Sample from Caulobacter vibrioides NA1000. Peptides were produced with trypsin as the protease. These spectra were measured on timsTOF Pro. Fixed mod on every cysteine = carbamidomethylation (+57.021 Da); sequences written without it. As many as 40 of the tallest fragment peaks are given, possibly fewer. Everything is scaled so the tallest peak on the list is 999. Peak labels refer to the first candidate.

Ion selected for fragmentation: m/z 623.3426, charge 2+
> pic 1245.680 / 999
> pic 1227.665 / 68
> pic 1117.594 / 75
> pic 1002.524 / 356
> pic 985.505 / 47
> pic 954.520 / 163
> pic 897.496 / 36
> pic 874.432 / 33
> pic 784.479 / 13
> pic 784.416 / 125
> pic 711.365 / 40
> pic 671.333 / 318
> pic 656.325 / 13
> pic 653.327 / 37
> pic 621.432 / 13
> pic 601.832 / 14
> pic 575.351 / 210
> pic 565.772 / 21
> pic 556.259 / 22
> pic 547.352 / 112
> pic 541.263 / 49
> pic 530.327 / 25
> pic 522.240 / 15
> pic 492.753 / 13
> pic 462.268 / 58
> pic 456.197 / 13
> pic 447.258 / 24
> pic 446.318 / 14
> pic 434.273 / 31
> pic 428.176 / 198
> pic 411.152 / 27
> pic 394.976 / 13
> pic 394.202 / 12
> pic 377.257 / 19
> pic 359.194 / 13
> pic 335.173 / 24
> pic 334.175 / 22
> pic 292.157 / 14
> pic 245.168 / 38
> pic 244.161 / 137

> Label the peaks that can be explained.
244.161 → y2
359.194 → y3
671.333 → y6
784.416 → y7
897.496 → y8
954.520 → y9
1117.594 → y10
462.268 → b4
575.351 → b5
1002.524 → b9
653.327 → y6-H2O
985.505 → b9-NH3
492.753 → b9-H2O++
434.273 → a4
1245.680 → p
334.175 → internal-YGL
428.176 → internal-PTND
447.258 → internal-YGLL

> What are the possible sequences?
1. KYGLLPTNDPK 99%

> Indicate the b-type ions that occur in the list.
b4, b5 and b9.

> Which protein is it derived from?
Uncharacterized protein (CCNA_00398, A0A0H3C6R0), residues 313 to 323.